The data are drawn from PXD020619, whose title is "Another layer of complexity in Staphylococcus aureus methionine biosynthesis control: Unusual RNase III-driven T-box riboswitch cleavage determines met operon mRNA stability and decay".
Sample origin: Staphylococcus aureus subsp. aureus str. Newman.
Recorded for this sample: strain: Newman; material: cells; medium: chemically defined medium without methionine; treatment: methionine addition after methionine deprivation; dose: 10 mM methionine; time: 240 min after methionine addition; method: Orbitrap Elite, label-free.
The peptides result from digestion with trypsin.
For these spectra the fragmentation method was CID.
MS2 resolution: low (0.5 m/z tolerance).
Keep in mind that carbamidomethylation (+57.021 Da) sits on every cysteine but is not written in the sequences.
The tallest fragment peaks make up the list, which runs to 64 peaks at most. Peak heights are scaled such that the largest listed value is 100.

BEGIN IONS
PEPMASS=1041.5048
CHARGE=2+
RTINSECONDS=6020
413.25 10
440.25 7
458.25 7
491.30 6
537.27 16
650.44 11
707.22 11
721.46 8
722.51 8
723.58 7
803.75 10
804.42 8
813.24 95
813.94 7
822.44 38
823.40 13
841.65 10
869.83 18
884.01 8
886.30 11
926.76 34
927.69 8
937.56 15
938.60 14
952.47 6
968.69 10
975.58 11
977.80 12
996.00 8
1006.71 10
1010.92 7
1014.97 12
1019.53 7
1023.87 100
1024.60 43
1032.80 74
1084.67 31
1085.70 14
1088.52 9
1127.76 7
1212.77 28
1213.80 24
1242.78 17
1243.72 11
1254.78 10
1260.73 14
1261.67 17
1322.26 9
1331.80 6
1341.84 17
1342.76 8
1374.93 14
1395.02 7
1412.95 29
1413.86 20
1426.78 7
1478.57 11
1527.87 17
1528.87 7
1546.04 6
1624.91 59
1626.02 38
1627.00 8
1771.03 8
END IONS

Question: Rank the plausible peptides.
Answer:
1. ETGGLPDAEKFDTAINEFK | high

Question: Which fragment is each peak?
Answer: {"440.25": "b5-H2O", "458.25": "b5", "537.27": "y4 or b6-H2O", "650.44": "y5", "707.22": "y12 2+", "721.46": "y6", "813.24": "y14 2+", "822.44": "y7", "823.40": "y7 M+1", "869.83": "y15 2+", "926.76": "y17 2+", "937.56": "y8", "1032.80": "precursor-H2O 2+", "1084.67": "y9", "1085.70": "y9 M+1", "1127.76": "b11-H2O", "1212.77": "y10", "1213.80": "y10 M+1", "1242.78": "b12-H2O", "1260.73": "b12", "1341.84": "y11", "1342.76": "y11 M+1", "1412.95": "y12", "1413.86": "y12 M+1", "1527.87": "y13", "1546.04": "b15", "1624.91": "y14", "1626.02": "y14 M+1", "1771.03": "b17-H2O"}

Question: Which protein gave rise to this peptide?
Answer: ATP synthase subunit alpha (atpA, A6QIU9), residues 477 to 495.

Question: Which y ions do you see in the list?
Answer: y5, y6, y7, y8, y9, y10, y11, y12, y13, y14, y15 and y17.

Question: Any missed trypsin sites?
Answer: 1 missed: after K10.